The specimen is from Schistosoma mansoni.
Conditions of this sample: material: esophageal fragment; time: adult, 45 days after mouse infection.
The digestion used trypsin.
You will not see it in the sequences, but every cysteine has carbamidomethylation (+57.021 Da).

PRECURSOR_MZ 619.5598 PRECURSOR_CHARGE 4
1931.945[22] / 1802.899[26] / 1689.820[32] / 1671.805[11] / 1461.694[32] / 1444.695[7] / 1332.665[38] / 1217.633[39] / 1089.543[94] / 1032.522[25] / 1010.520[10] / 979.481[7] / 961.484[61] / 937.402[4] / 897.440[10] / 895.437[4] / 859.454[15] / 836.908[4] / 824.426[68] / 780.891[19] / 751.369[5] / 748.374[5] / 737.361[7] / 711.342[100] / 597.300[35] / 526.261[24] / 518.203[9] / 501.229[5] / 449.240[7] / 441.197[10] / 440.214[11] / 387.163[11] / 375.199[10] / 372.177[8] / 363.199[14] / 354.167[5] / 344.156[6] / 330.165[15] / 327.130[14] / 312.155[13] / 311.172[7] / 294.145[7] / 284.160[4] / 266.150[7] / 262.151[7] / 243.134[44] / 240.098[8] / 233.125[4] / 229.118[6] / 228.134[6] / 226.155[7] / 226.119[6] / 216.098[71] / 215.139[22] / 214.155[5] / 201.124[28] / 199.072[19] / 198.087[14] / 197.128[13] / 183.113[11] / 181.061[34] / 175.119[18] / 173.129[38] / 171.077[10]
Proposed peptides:
  SQQSLELEVEDKGAHLNAYTSR (0.99)
Molecular formula: C104H167N31O39 | Calculated monoisotopic mass: 2474.2037 Da | Matched intensity: 77% | Bonds covered: 18 of 21 | Protein: Mitochondrial-processing peptidase subunit beta (A0A3Q0KC72) | Residues the ladder does not order: S1-Q2, S4-L5, V9-E10
Assigned peaks: {"173.129": "internal-SL-28", "175.119": "y_1", "183.113": "internal-SL-18", "198.087": "b_2-18", "199.072": "b_2-17", "201.124": "internal-SL", "215.139": "internal-LE-28", "216.098": "b_2", "228.134": "internal-LN", "229.118": "internal-EV", "243.134": "internal-LE", "262.151": "y_2", "312.155": "internal-SLE-18", "327.130": "b_3-17", "330.165": "internal-SLE", "344.156": "b_3", "354.167": "internal-ELE-18", "363.199": "y_3", "372.177": "internal-ELE", "526.261": "y_4", "597.300": "y_5", "711.342": "y_6", "780.891": "y_14^2", "824.426": "y_7", "836.908": "y_15-17^2", "961.484": "y_8", "1032.522": "y_9", "1089.543": "y_10", "1217.633": "y_11", "1332.665": "y_12", "1671.805": "y_15-18", "1689.820": "y_15", "1802.899": "y_16", "1931.945": "y_17"}